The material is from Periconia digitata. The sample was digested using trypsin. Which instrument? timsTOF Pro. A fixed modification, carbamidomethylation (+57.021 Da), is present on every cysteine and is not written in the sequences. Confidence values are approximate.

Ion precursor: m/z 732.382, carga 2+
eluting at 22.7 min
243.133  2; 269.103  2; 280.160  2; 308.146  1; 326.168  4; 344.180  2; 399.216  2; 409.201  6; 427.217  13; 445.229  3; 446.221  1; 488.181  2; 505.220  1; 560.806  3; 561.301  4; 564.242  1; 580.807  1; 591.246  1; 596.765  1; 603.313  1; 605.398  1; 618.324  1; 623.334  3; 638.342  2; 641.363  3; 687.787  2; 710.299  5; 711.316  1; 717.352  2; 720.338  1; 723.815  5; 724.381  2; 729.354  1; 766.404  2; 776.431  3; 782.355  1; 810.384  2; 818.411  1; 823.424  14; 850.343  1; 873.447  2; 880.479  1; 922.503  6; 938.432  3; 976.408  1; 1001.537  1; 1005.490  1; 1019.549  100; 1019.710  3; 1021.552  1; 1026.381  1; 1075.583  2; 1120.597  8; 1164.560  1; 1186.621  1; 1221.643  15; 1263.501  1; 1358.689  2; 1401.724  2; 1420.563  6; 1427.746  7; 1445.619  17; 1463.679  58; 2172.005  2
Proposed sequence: EITTPVGQTYAGVK
Posterior probability: 0.99
Calculated monoisotopic mass: 1462.7668 Da
Cleavages seen: 7 of 13
Source protein: uracil phosphoribosyltransferase (PDIGIT_LOCUS6367, A0A9W4UDF8)
Protein positions: 87-100
Organism: Periconia digitata
Observed mass: 1462.749 Da
Cleavage: one end was not made by the enzyme
Fragment assignments: [(243.13, "b2"), (326.17, "b3-H2O"), (344.18, "b3"), (427.22, "b4-H2O"), (445.23, "b4"), (560.81, "y11^2+"), (623.33, "b6-H2O"), (638.34, "y6"), (766.40, "y7"), (823.42, "y8"), (922.50, "y9"), (1001.54, "y10-H2O"), (1019.55, "y10"), (1120.60, "y11"), (1221.64, "y12")]